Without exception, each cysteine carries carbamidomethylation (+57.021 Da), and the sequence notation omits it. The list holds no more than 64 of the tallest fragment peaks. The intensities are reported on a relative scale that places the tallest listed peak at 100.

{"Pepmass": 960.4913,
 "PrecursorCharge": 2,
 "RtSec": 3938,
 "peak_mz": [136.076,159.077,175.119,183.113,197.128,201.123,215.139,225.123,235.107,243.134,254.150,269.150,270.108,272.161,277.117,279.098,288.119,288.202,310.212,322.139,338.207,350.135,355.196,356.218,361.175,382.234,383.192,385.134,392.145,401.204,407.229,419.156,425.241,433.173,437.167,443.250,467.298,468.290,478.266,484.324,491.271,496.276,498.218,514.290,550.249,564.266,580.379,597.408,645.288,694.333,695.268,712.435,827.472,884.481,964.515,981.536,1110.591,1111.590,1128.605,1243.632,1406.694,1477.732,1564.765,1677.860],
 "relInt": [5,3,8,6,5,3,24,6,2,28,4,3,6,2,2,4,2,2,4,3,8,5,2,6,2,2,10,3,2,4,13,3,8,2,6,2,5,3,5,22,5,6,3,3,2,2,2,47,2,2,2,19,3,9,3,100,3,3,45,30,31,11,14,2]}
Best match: ELLSAYDFPGDDLPVVR(me)
How sure: 40%
Not ruled out: n/a
Precursor neutral mass: 1918.968 Da
Matched peaks: 136.076 -> Imm-Y, 159.077 -> int. SA, 183.113 -> int. LS-18, 197.128 -> int. PV, 201.123 -> int. LS, 215.139 -> a2, 225.123 -> b2-18, 235.107 -> int. AY, 243.134 -> b2, 254.150 -> int. LSA-18, 270.108 -> int. PGD, 272.161 -> int. LSA, 279.098 -> int. YD, 288.202 -> y2, 310.212 -> int. LPV, 322.139 -> int. SAY, 338.207 -> b3-18, 350.135 -> int. AYD, 356.218 -> b3, 385.134 -> int. PGDD, 425.241 -> b4-18, 437.167 -> int. SAYD, 443.250 -> b4, 467.298 -> y4-17, 484.324 -> y4, 491.271 -> y9^2, 496.276 -> b5-18, 498.218 -> int. PGDDL, 514.290 -> b5, 580.379 -> y5-17, 597.408 -> y5, 712.435 -> y6, 884.481 -> y8, 964.515 -> y9-17, 981.536 -> y9, 1110.591 -> y10-18, 1111.590 -> y10-18 13C, 1128.605 -> y10, 1243.632 -> y11, 1406.694 -> y12, 1477.732 -> y13, 1564.765 -> y14, 1677.860 -> y15

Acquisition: Digestion protease: trypsin. Acquisition: HCD on Q Exactive HF.